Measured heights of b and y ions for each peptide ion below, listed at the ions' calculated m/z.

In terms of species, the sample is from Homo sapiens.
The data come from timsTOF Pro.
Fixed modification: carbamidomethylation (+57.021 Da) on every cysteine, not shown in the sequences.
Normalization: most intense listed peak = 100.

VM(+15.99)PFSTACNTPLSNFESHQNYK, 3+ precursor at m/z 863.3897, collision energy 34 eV
247.111: 87 <b2>,
388.688: 69 <y6^2+>,
453.209: 61 <y7^2+>,
491.232: 53 <b4>,
679.312: 14 <b6>,
732.349: 45 <y12^2+>,
750.349: 57 <b7>,
776.369: 30 <y6>,
955.429: 62 <y16^2+>,
1005.952: 87 <y17^2+>,
1123.003: 6 <y19^2+>,
1171.529: 100 <y20^2+>,
1463.691: 15 <y12>

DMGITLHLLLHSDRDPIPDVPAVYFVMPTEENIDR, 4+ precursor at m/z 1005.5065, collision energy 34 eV
417.180: 50 <b4>,
552.753: 73 <y9^2+>,
859.438: 100 <b15^2+>,
876.406: 32 <y7>,
973.458: 39 <y8>,
1104.499: 37 <y9>,
1203.567: 41 <y10>,
1253.660: 53 <b23^2+>

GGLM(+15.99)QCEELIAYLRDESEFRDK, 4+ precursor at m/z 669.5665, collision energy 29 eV
228.134: 66 <b3>,
375.170: 40 <b4>,
503.228: 37 <b5>,
565.309: 25 <y4>,
647.823: 31 <y10^2+>,
663.259: 31 <b6>,
729.355: 46 <y11^2+>,
764.873: 64 <y12^2+>,
781.384: 18 <y6>,
792.302: 41 <b7>,
821.415: 100 <y13^2+>,
877.957: 72 <y14^2+>,
910.427: 25 <y7>,
921.344: 47 <b8>,
942.479: 55 <y15^2+>,
1007.000: 40 <y16^2+>,
1034.428: 47 <b9>,
1224.562: 23 <y19^2+>

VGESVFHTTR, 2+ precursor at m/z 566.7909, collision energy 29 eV
286.140: 90 <b3>,
373.172: 75 <b4>,
377.214: 97 <y3>,
472.240: 36 <b5>,
514.273: 89 <y4>,
661.342: 100 <y5>,
756.367: 56 <b7>,
760.410: 48 <y6>,
847.442: 97 <y7>,
958.463: 41 <b9>,
976.485: 36 <y8>,
1033.506: 27 <y9>

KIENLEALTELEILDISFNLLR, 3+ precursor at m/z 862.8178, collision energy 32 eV
371.229: 58 <b3>,
401.287: 28 <y3>,
515.330: 84 <y4>,
545.816: 75 <y9^2+>,
571.309: 54 <b10^2+>,
602.358: 54 <y10^2+>,
627.851: 44 <b11^2+>,
662.398: 48 <y5>,
666.880: 64 <y11^2+>,
692.372: 73 <b12^2+>,
723.422: 77 <y12^2+>,
727.398: 24 <b6>,
748.914: 53 <b13^2+>,
749.430: 73 <y6>,
798.436: 45 <b7>,
805.456: 56 <b14^2+>,
862.515: 35 <y7>,
862.969: 50 <b15^2+>,
911.520: 22 <b8>,
919.511: 59 <b16^2+>,
963.028: 86 <b17^2+>,
977.541: 52 <y8>,
1012.567: 48 <b9>,
1090.625: 26 <y9>,
1141.610: 61 <b10>,
1150.125: 100 <b20^2+>,
1203.710: 42 <y10>,
1254.694: 13 <b11>,
1383.737: 43 <b12>

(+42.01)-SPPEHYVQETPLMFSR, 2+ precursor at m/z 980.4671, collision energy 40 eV
540.260: 51 <y4>,
590.257: 66 <b5>,
852.389: 31 <b7>,
980.447: 78 <b8>,
980.487: 100 <y8>,
1109.490: 39 <b9>

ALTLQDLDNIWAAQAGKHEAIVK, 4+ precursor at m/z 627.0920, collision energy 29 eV
286.176: 100 <b3>,
399.260: 89 <b4>,
430.302: 59 <y4>,
476.782: 54 <y9^2+>,
527.319: 40 <b5>,
559.345: 61 <y5>,
576.330: 55 <y11^2+>,
611.849: 90 <y12^2+>,
642.346: 50 <b6>,
696.404: 42 <y6>,
704.888: 85 <y13^2+>,
761.430: 27 <y14^2+>,
824.499: 16 <y7>,
870.457: 24 <b8>,
881.520: 32 <y8>,
905.478: 42 <b17^2+>,
932.507: 80 <y17^2+>,
952.557: 36 <y9>,
984.500: 34 <b9>,
990.021: 87 <y18^2+>,
1054.050: 22 <y19^2+>,
1097.584: 53 <b10>,
1222.690: 29 <y12>